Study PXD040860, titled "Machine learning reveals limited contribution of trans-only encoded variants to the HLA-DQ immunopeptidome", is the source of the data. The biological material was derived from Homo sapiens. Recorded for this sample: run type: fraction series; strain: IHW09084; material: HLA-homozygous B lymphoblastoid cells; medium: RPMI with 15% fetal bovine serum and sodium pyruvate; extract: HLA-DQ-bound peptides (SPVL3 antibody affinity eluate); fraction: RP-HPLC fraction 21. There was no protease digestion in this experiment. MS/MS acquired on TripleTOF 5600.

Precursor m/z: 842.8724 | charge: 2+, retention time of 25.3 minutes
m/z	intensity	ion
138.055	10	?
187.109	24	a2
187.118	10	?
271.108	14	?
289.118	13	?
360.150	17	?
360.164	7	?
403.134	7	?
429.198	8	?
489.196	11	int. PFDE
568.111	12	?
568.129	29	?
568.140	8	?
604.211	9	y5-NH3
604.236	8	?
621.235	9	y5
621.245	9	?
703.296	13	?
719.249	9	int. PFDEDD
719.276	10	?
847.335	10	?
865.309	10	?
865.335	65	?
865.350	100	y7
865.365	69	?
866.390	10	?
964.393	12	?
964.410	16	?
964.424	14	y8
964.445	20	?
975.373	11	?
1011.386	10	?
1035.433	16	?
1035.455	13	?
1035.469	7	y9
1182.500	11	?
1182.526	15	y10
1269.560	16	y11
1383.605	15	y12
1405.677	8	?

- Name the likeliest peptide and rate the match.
  DVSNSFAVPFDEDDK (0.99)

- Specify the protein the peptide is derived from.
  26S proteasome non-ATPase regulatory subunit 7 (PSMD7, P51665), residues 49 to 63.

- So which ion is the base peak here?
  The peak at m/z 865.350 is y7: the last 7 residues (PFDEDDK), charge 1+.